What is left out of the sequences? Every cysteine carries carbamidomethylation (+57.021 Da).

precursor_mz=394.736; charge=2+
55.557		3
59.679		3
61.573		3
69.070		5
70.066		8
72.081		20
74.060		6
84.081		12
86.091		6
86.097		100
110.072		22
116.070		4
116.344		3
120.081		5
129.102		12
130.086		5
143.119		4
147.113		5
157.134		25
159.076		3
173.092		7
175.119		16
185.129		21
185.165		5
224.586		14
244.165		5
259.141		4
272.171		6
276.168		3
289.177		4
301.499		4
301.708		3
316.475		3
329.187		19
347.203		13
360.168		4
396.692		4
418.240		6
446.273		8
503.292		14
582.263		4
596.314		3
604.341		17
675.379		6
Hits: {"IATGVATR": "99%"}
PTMs: none
Explained intensity: 59%
Bond coverage: 7 of 7
Taxon: Streptomyces peucetius
Order not shown by the fragments: none
Annotation:
mz,ion
72.081,imm(V)
74.060,imm(T)
86.097,imm(L/I)
157.134,a2
159.076,internal TG
173.092,internal AT
175.119,y1
185.129,b2
259.141,y2-NH3
276.168,y2
347.203,y3
446.273,y4
503.292,y5
604.341,y6
675.379,y7

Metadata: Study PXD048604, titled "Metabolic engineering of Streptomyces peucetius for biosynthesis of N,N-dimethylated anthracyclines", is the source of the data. Source organism: Streptomyces peucetius subsp. caesius. Digested with trypsin. For these measurements the instrument was Q Exactive HF and fragmentation was done by HCD.